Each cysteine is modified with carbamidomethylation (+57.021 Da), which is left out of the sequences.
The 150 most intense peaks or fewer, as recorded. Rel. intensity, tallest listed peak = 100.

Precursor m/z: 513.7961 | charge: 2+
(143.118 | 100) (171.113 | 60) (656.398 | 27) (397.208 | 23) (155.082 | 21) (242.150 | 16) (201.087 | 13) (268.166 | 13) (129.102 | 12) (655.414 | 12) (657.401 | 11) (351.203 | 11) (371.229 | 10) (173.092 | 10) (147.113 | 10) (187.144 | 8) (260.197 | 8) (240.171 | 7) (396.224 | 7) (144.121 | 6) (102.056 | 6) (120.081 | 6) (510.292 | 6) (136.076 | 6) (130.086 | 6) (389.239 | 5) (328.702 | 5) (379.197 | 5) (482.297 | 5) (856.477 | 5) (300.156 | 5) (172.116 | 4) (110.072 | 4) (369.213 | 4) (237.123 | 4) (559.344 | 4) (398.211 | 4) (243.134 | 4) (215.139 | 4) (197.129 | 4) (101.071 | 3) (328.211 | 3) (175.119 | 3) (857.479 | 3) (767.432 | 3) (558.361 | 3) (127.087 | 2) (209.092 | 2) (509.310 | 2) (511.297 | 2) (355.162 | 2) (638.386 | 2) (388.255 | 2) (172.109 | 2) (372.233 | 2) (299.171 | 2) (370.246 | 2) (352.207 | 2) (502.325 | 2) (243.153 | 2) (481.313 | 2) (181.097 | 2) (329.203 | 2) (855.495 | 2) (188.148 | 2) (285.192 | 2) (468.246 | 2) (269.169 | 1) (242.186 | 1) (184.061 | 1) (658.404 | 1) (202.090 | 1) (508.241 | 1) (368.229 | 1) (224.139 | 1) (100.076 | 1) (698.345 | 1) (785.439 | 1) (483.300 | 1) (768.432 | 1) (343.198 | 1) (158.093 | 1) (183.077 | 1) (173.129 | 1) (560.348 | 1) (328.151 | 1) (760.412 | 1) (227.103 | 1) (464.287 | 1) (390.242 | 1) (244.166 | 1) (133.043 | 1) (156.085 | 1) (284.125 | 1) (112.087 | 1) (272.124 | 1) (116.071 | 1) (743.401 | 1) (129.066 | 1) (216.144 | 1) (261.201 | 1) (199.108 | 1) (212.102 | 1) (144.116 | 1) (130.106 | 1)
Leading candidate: AVAEPGIQ(deam)LK [very likely, 90%]
Mods: deamidation on Q8 | Chemical formula: C46H79N11O15 | Error: +1.9 ppm | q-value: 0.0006 | Order not fixed by the main ion series: A1-V2
Peaks accounted for:
147.113  y1
260.197  y2
389.239  y3
502.325  y4
559.344  y5
656.398  y6
328.702  y6++
785.439  y7
856.477  y8
171.113  b2
242.150  b3
468.246  b5
129.102  y1-H2O
130.086  y1-NH3
242.186  y2-H2O
371.229  y3-H2O
767.432  y7-H2O
224.139  b3-H2O
143.118  a2
127.087  int(PG-CO)
155.082  int(PG)
173.092  int(AE-CO)
183.077  int(AE-H2O)
199.108  int(EP-CO)
201.087  int(AE)
209.092  int(EP-H2O)
215.139  int(IQ(deam)-CO)
227.103  int(EP)
243.134  int(IQ(deam))
268.166  int(PGI)
284.125  int(EPG)
300.156  int(VAE)
355.162  int(AEPG)
397.208  int(VAEP)
510.292  int(PGIQ(deam)L)
102.056  imm(E)
130.106  y1-H2O iso1
144.121  a2 iso1
156.085  int(PG) iso1
172.116  b2 iso1
202.090  int(AE) iso1
216.144  int(IQ(deam)-CO) iso1
243.153  b3 iso1
261.201  y2 iso1
269.169  int(PGI) iso1
329.203  y6++ iso1
372.233  y3-H2O iso1
390.242  y3 iso1
398.211  int(VAEP) iso1
511.297  int(PGIQ(deam)L) iso1
560.348  y5 iso1
657.401  y6 iso1
658.404  y6 iso2
768.432  y7-H2O iso1
857.479  y8 iso1

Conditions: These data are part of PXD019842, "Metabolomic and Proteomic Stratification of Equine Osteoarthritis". The sample was taken from Equus caballus. Experimental condition: material: synovial fluid; extract: native (no depletion). The peptides result from digestion with trypsin. Instrument: Q Exactive.